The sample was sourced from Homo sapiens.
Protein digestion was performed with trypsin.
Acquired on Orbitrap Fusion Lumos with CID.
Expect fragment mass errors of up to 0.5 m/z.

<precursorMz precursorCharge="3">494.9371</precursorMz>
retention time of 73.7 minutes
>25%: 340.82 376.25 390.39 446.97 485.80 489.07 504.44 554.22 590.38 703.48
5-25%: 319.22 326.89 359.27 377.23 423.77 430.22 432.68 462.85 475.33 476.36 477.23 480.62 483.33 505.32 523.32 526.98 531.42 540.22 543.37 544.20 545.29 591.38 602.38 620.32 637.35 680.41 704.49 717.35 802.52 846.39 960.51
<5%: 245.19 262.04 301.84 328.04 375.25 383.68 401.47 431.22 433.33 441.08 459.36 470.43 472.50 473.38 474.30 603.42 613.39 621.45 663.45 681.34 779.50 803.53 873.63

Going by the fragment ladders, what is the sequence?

The precursor's neutral mass is 1481.789 Da, given m/z 494.9371 and charge 3+.

y-ion ladder, read starting at the C-terminus, from H2O plus a proton (19.018):
y1 376.25: +357.23 = K(+229.16)
y2 523.32: +147.07 = F
y3 637.35: +114.03 = N
What is left from the last y ion to MH+: 845.45 = an open gap

Here is the b series, read from the N-terminus and starting from a proton (1.007):
b? 531.42: +530.41 = maybe D + W, after taking off the terminal +229.16; order not shown
b? 602.38: +70.96 = A
b? 717.35: +114.97 = D
b? 846.39: +129.04 = E
b? 960.51: +114.12 = N
From the final b ion to the full peptide (MH+, water subtracted): 504.28 = maybe F + K(+229.16), or K(+229.16) + M(+15.99); order not shown

These singly charged ions give only part of the sequence: [gap 530.41]ADENFK[+229.1629].

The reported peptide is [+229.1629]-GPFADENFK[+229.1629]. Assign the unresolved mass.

530.41 = [+229.1629]-GPF (calculated 530.306)
The whole peptide comes to 1481.792 Da, against 1481.789 measured.

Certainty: very high
Peak assignments:
301.84: b4^2
376.25: y1
377.23: y1+i
383.68: y4^2
423.77: b6^2
480.62: b7^2
489.07: prec-H2O^3
523.32: y2
531.42: b3
554.22: b8^2
602.38: b4
603.42: b4+i
620.32: y3-NH3
621.45: y3-NH3+i
637.35: y3
717.35: b5
846.39: b6
960.51: b7